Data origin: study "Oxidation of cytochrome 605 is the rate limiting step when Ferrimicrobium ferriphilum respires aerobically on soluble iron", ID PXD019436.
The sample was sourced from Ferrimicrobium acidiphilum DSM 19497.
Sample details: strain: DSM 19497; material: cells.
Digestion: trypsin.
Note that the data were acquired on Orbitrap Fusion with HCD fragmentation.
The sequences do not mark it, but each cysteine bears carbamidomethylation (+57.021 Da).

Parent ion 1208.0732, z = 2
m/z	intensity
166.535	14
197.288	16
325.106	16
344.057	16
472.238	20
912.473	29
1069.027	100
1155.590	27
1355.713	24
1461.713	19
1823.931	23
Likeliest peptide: YDPDTPLEESLGALDDLVHMGK
Conf.: 0.60
Precursor neutral mass: 2414.132 Da
Annotated peaks: 472.238 = y4, 1155.590 = y11, 1355.713 = y13, 1823.931 = y17, 912.473 = y17(2+), 1069.027 = y20(2+)